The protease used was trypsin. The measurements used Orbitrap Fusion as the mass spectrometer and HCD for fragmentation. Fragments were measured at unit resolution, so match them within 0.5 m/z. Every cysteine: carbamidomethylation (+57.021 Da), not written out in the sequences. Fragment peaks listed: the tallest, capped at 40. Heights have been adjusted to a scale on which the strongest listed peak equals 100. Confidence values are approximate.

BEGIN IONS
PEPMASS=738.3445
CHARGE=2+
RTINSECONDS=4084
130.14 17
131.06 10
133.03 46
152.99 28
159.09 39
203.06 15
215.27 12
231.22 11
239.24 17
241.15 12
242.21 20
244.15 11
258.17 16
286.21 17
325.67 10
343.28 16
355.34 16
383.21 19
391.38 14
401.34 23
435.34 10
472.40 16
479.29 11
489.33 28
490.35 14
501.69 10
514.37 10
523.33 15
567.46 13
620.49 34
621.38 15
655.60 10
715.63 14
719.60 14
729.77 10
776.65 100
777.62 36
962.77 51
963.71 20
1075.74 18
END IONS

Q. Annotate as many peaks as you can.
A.
y4 489.33
y5 620.49
y6 719.60
y7 776.65
y8 962.77
y9 1075.74
b3 286.21
b4 401.34
b5 514.37
y2-NH3 215.27
y4-NH3 472.40
b4-H2O 383.21
a3 258.17
prec-H2O(2+) 729.77
imm. W 159.09
y5+i 621.38
y7+i 777.62
y8+i 963.71

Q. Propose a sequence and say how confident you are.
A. DGLDLWGVMPCGR - high, 99%

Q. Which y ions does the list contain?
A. y4, y5, y6, y7, y8 and y9.

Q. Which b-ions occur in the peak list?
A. b3, b4 and b5.

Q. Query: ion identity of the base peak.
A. m/z 776.65 is labelled y7, which refers to the last 7 residues (GVMPCGR), charge 1+.